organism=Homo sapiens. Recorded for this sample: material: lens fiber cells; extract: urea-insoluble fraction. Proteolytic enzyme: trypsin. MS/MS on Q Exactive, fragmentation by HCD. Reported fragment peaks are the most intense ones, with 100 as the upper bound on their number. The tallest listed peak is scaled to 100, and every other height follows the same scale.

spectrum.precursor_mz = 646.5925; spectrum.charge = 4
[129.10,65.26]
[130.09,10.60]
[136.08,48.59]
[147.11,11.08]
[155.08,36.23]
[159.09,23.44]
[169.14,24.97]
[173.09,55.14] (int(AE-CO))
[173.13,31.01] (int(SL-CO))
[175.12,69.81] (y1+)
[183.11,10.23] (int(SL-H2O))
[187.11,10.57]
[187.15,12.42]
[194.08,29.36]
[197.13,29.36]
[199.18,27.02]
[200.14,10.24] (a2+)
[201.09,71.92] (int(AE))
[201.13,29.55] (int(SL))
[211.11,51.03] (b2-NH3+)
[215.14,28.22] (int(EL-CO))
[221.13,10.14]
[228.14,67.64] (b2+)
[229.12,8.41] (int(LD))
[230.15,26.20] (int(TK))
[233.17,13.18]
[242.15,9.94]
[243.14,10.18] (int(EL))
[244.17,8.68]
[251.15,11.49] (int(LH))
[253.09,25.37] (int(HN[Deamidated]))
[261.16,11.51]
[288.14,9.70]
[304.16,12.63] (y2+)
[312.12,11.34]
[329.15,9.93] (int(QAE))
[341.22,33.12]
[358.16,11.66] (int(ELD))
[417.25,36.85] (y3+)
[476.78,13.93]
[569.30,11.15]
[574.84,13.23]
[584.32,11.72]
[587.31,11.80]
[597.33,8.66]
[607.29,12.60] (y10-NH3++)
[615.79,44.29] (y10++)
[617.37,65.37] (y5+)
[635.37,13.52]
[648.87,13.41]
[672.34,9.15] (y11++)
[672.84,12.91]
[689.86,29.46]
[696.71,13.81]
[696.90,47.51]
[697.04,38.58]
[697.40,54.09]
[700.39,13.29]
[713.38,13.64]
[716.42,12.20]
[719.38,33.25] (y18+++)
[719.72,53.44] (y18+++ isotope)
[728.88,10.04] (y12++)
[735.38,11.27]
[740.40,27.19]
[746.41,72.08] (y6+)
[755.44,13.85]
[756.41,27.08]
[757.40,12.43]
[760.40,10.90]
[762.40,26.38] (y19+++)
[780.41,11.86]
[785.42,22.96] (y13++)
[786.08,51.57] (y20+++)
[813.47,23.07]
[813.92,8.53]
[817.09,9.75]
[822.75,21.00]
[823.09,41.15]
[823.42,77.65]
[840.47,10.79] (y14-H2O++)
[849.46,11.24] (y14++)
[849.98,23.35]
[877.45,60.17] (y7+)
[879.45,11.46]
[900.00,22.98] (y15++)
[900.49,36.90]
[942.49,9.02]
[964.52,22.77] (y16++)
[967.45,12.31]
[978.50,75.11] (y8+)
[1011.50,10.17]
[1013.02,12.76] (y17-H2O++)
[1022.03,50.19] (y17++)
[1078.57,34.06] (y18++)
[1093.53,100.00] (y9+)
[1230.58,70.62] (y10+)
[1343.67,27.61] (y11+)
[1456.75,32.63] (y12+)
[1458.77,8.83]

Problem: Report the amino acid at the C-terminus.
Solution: Arginine, R.

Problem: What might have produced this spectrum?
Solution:
* VQAELDETKIILHN[Deamidated]TMESLLER - high, 99%

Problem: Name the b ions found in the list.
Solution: b2.

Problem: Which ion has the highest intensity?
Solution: The annotation at m/z 1093.53 is y9+, which stands for the last 9 residues (NTMESLLER), charge 1+.

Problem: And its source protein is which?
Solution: Synaptobrevin homolog YKT6 (YKT6, O15498), residues 142 to 163.

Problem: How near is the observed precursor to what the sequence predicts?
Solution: From the calculated m/z, 646.5888, an error of +5.7 ppm follows.